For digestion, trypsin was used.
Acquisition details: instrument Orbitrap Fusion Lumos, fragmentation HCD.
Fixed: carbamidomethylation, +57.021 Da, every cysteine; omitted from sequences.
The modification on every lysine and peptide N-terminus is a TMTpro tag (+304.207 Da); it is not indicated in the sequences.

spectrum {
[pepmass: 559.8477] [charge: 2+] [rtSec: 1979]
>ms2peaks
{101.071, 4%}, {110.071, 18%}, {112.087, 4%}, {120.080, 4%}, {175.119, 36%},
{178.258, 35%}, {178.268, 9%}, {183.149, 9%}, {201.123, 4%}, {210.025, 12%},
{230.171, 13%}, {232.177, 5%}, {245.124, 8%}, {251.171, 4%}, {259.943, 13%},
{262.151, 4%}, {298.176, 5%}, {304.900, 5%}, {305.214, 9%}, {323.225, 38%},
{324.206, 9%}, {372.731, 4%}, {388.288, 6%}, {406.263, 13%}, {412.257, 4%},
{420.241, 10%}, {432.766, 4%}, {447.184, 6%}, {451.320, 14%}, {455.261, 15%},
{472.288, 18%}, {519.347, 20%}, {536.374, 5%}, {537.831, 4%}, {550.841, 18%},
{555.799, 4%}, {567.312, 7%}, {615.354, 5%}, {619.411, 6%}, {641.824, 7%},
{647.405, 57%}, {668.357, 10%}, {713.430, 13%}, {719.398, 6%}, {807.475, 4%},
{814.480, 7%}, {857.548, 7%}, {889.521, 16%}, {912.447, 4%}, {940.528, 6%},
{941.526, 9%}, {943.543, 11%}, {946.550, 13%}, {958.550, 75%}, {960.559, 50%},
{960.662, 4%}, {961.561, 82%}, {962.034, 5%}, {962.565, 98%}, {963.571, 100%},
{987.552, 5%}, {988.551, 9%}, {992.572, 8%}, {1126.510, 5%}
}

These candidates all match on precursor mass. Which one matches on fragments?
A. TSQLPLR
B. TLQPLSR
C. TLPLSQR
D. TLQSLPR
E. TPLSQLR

TLQPLSR, candidate B. b and y ions matched in the spectrum: 3 for A, 8 for B, 4 for C, 6 for D and 3 for E.

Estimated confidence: probable
Marked peaks: 175.12 = y1+, 262.15 = y2+, 472.29 = y4+, 713.43 = y6+, 406.26 = b1+, 519.35 = b2+, 647.41 = b3+, 857.55 = b5+, 245.12 = y2-NH3+, 455.26 = y4-NH3+, 619.41 = a3+, 550.84 = precursor-H2O++, 298.18 = internal PLS, 101.07 = imm Q, 112.09 = imm R-NH3, 305.21 = intact tag